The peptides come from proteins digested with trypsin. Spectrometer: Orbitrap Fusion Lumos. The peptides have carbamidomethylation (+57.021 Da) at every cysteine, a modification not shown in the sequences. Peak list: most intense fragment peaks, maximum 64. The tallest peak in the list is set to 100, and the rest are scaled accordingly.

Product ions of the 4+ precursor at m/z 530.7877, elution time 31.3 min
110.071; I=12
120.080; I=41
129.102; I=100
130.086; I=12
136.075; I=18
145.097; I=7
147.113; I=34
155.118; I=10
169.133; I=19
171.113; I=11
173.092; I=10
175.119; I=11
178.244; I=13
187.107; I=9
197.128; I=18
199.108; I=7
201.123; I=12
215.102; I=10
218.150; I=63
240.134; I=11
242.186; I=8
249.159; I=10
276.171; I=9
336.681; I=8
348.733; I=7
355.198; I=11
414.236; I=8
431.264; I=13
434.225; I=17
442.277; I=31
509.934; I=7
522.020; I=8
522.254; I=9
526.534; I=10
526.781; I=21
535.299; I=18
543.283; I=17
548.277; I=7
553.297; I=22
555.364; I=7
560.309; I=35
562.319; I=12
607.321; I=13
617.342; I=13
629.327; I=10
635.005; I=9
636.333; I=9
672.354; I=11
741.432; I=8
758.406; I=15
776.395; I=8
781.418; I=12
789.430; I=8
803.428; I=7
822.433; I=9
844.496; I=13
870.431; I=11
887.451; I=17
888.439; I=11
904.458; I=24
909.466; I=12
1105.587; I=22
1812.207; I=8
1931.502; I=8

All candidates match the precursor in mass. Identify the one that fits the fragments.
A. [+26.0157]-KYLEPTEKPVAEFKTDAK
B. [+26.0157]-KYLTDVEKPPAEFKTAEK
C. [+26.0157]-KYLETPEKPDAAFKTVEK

The answer is A. For the b and y ions, the match counts are 15 for A, 3 for B and 9 for C.

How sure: 90%
What each peak is:
mz,ion
120.080,imm F
129.102,y1-H2O
130.086,y1-NH3
136.075,imm Y
147.113,y1
155.118,b1
169.133,internal PV-CO
171.113,internal VA
197.128,internal PV
199.108,internal PT
201.123,y2-NH3
218.150,y2
276.171,internal FK
355.198,y6²⁺
414.236,b3-NH3
431.264,b3
434.225,y4
526.534,p-NH3⁴⁺
526.781,p-NH3⁴⁺+i
543.283,b4-NH3
553.297,y10²⁺
560.309,b4
562.319,y5
617.342,y11²⁺
635.005,b16³⁺
758.406,b6
870.431,b7-NH3
887.451,b7
909.466,y8
1105.587,y10